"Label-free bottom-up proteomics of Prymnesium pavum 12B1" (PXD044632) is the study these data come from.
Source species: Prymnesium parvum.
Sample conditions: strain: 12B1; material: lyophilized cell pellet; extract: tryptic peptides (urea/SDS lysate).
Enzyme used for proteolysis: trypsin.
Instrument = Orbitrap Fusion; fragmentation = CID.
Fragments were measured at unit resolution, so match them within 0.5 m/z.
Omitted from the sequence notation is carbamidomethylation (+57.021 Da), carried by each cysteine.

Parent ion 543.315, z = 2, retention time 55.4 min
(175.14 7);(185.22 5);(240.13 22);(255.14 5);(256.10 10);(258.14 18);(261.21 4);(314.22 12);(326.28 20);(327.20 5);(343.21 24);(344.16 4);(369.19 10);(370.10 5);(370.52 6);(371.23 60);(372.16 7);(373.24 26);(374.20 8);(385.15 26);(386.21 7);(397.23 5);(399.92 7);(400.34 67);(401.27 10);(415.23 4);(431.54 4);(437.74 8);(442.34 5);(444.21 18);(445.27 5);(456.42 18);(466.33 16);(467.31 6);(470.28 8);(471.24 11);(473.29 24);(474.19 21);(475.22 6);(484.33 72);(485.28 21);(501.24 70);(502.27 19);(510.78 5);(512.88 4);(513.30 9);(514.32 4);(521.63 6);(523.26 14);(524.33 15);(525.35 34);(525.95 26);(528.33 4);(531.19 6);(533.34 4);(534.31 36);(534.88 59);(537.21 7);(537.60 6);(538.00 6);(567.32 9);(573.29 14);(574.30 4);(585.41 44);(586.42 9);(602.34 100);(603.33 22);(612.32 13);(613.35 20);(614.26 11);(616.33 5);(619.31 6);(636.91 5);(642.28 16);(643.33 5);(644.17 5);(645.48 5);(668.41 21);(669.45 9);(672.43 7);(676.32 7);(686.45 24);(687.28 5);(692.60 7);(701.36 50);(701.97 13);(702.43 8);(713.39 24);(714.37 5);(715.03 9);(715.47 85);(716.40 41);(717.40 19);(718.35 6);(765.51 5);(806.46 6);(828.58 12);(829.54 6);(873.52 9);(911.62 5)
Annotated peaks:
- y(5), 602.34
- y(6), 715.47
- b(5), 484.33
- y(4), 501.24
- y(3), 400.34
- b(4), 371.23
- b(6), 585.41
- y(6) M+1, 716.40
- parent-H2O++, 534.31
- a(4), 343.21
- b(7), 686.45
- b(3)-H2O, 240.13
- y(5) M+1, 603.33
- b(5) M+1, 485.28
- b(7)-H2O, 668.41
- y(4) M+1, 502.27
- b(3), 258.14
- b(5)-H2O, 466.33
- y(7), 828.58
- y(3) M+1, 401.27
- b(6)-H2O, 567.32
- b(7)-H2O M+1, 669.45
- b(6) M+1, 586.42
- b(4) M+1, 372.16
- y(1), 175.14
- b(5)-H2O M+1, 467.31
- y(7) M+1, 829.54
- b(8)-H2O, 765.51
- b(7) M+1, 687.28
- b(9), 911.62
Possible sequences:
1. GSLIITTPQR: very high
Formula: C47H84N14O15
Monoisotopic mass: 1084.6241 Da
Explained intensity: 52%
Bonds covered: 6 of 9
Organism: Prymnesium parvum
Observed mass: 1084.615 Da
Residues whose order the peaks leave open: G1-L3, P8-Q9